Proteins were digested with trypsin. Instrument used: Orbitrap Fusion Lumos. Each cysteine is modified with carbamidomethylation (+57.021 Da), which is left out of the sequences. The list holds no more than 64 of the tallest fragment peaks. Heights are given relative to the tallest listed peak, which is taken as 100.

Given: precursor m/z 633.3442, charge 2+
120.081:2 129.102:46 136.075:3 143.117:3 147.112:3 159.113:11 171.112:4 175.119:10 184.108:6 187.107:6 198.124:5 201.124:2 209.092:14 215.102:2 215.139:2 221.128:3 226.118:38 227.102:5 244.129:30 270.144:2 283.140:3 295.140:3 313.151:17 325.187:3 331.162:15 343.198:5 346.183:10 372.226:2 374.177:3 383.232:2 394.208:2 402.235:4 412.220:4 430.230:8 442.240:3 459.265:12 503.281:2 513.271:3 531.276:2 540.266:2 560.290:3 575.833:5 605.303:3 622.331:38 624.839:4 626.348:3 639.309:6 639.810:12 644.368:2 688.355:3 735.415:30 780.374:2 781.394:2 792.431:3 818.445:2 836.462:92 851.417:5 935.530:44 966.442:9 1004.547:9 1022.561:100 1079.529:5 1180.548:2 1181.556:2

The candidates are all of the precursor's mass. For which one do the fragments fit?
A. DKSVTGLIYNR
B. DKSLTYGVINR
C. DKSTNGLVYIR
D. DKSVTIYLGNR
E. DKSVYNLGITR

DKSVTIYLGNR (D). b and y ions matched in the spectrum: 10 for A, 6 for B, 6 for C, 13 for D and 8 for E.

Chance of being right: 99%
Peak annotations: 136.075 -> Imm-Y, 143.117 -> internal LG-CO, 171.112 -> internal LG, 175.119 -> y1, 201.124 -> internal VT, 215.139 -> internal TI, 226.118 -> b2-H2O, 227.102 -> b2-NH3, 244.129 -> b2, 313.151 -> b3-H2O, 331.162 -> b3, 346.183 -> y3, 402.235 -> a4, 412.220 -> b4-H2O, 430.230 -> b4, 442.240 -> y4-NH3, 459.265 -> y4, 503.281 -> a5, 513.271 -> b5-H2O, 531.276 -> b5, 575.833 -> y10++, 605.303 -> y5-NH3, 622.331 -> y5, 626.348 -> b6-H2O, 735.415 -> y6, 818.445 -> y7-H2O, 836.462 -> y7, 935.530 -> y8, 1004.547 -> y9-H2O, 1022.561 -> y9
Probably co-isolated: SVIDYQTHFR (2+), giving 187.107 -> b2, 560.290 -> y4, 688.355 -> y5, 851.417 -> y6, 966.442 -> y7, 1079.529 -> y8